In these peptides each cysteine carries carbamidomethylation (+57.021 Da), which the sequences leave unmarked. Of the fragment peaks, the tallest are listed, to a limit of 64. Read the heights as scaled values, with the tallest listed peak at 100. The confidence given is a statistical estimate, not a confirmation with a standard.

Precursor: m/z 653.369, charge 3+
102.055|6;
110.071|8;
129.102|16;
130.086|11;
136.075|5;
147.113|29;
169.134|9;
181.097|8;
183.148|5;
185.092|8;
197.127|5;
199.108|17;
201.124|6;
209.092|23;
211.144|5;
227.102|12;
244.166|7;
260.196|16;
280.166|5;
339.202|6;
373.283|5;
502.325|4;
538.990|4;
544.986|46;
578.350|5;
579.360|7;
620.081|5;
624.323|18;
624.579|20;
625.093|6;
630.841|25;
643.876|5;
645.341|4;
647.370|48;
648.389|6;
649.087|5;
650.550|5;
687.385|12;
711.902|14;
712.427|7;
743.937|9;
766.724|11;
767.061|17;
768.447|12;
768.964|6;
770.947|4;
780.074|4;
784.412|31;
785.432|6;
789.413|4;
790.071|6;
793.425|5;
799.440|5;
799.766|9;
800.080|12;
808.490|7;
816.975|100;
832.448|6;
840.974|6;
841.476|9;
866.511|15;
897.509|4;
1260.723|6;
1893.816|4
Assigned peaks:
y1 147.113
y2 260.196
y3 373.283
y4 502.325
y12++ 711.902
y13++ 768.447
y14++ 816.975
y14+++ 544.986
y15++ 866.511
b2 227.102
b14++ 793.425
y1-H2O 129.102
y1-NH3 130.086
b2-H2O 209.092
b7-NH3 784.412
b16-H2O++ 897.509
a1 102.055
a2 199.108
precursor-H2O+++ 647.370
int(PV-CO) 169.134
int(PL-CO) 183.148
int(PV) 197.127
int(PL) 211.144
int(PLQ) 339.202
H immonium 110.071
Candidate peptides:
- EPVPLQHGDRITIEILK (confidence 90%)
Calculated monoisotopic mass: 1957.0997 Da
Explained intensity: 60%
Backbone bonds with an ion: 8 of 16
Source protein: Deubiquitinating protein VCPIP1 (VCPIP1, Q96JH7)
Protein's organism: Homo sapiens
Order not shown by the fragments: E1-P2, Q6-I13

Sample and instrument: Material from Homo sapiens was analysed. The digestion used trypsin. Method used for fragmentation: HCD.